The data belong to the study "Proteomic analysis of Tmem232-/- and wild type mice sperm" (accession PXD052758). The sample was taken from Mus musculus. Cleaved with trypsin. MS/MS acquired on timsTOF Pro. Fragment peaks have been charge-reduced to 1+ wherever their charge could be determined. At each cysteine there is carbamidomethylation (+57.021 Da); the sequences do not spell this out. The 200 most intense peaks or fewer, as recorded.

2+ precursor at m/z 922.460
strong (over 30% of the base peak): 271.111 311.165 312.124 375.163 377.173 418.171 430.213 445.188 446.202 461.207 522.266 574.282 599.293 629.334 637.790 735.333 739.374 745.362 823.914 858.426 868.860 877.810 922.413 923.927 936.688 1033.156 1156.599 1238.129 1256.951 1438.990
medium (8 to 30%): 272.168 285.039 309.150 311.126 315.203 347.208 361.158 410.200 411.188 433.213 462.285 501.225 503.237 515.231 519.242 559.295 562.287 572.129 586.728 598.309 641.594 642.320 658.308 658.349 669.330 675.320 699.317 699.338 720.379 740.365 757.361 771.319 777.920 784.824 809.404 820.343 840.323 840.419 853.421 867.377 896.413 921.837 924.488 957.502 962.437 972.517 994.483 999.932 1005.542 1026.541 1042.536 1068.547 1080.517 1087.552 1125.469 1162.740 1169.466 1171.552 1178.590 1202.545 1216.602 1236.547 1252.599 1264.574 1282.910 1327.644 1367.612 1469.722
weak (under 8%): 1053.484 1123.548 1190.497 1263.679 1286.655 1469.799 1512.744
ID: NIM[Oxidation]ALENAITQQEGPAK [very high]
Mods: oxidation on M3; Bond coverage: 9 of 16; From protein: Tektin-1 (Tekt1, Q9DAJ2); Residues: 295-311; Protein's organism: Mus musculus; Observed mass: 1842.905 Da; Stretches of unproven order: N1-M3, A8-I9, Q12-G14, P15-K17
Assigned peaks: 315.203 y3; 375.163 b3; 446.202 b4; 559.295 b5; 629.334 y6; 739.374 y7-H2O; 740.365 y7-NH3; 840.419 y8-H2O; 858.426 y8; 1042.536 y10; 1087.552 b10; 1156.599 y11